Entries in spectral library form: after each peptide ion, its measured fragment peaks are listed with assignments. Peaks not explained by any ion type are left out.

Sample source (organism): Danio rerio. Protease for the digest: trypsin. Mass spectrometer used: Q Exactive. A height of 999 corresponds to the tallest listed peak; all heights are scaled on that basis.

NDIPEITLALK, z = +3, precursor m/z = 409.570
86.097,999(imm(L/I)) 147.112,291(y1) 129.102,234(y1-18) 343.160,232(b3)
331.235,207(y3) 215.138,182(IT internal) 230.078,161(b2) 130.086,156(y1-17)
545.364,151(y5) 227.102,149(PE internal) 187.145,143(IT-28 internal) 260.197,126(y2)
197.128,123(IT-18 internal) 444.319,112(y4) 102.055,107(imm(E)) 199.108,82(PE-28 internal)
286.176,77(TLA internal) 315.165,49(a3) 185.129,48(LA internal) 658.443,46(y6)
157.133,41(LA-28 internal) 440.218,40(b4) 399.263,39(ITLA internal) 340.187,35(IPE internal)
441.233,31(PEIT internal)
Certainty: 99%

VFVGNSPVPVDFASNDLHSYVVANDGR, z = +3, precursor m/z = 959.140
1038.494,999(y19^2) 247.144,578(b2) 219.149,467(a2) 980.479,370(y9)
712.378,334(y7-18) 1117.539,284(y10) 232.140,282(y2) 532.247,248(y5)
1029.984,243(y19-17^2) 631.316,236(y6) 1136.559,224(y21^2) 312.155,202(PVD internal)
1546.727,187(y14) 1230.619,186(y11) 304.165,157(FVG internal) 730.379,157(y7)
893.449,153(y8) 882.918,147(y16^2) 1617.757,144(y15) 940.418,133(y17^2)
1764.839,115(y16) 1329.674,114(b13) 2075.969,110(y19) 1459.686,103(y13)
259.105,101(GNS internal)
Certainty: 99%

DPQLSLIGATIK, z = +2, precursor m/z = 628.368
101.071,999(imm(Q)) 802.501,992(y8) 147.113,491(y1) 341.145,474(b3)
915.583,401(y9) 129.102,382(y1-18) 489.309,340(y5) 185.092,338(a2)
602.389,312(y6) 130.086,277(y1-17) 213.087,235(b2) 260.196,230(y2)
361.243,196(y3) 715.471,185(y7) 230.114,165(GAT internal) 195.076,138(b2-18)
323.135,130(b3-18) 454.230,118(b4) 1026.610,111(y10-17) 1043.634,109(y10)
Certainty: 99%